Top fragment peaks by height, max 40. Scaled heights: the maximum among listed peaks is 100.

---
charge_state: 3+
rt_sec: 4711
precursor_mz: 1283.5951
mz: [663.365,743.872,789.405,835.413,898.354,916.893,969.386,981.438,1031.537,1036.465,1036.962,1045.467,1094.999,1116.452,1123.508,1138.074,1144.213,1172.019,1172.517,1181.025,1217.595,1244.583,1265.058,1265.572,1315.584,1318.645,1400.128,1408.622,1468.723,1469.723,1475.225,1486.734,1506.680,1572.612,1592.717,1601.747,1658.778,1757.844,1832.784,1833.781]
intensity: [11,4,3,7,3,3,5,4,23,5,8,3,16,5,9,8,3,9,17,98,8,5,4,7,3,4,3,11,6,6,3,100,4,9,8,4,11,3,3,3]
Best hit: DTAEGETGHAFGHFDFLKEVGDPATGEPVGDTSTNLK as its M+2 isotope (90%)
Modifications: none
Chemical formula: C167H248N44O61
Calculated monoisotopic mass: 3845.7657 Da
Share of listed intensity explained: 96%
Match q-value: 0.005
Labelled peaks: 663.365 [y(6)], 743.872 [y(15)^2], 835.413 [y(8)], 898.354 [b(9)], 916.893 [b(17)^2], 969.386 [b(10)], 1031.537 [y(10)], 1036.465 [b(19)-18^2], 1036.962 [b(19)-17^2], 1045.467 [b(19)^2], 1094.999 [b(20)^2], 1116.452 [b(11)], 1123.508 [b(21)^2], 1138.074 [y(22)^2], 1172.019 [b(22)-18^2], 1172.517 [b(22)-17^2], 1181.025 [b(22)^2], 1217.595 [y(12)], 1244.583 [y(36)^3], 1265.058 [b(24)^2], 1315.584 [b(25)^2], 1318.645 [y(13)], 1400.128 [b(27)-17^2], 1408.622 [b(27)^2], 1468.723 [y(15)-18], 1469.723 [y(15)-17], 1475.225 [y(28)^2], 1486.734 [y(15)], 1506.680 [b(29)^2], 1572.612 [b(15)], 1592.717 [b(31)^2], 1601.747 [y(16)], 1658.778 [y(17)], 1757.844 [y(18)], 1832.784 [b(17)], 1833.781 [b(17) 13C]

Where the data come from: Digestion was done with trypsin. Instrument: LTQ Orbitrap Velos (fragmentation by CID).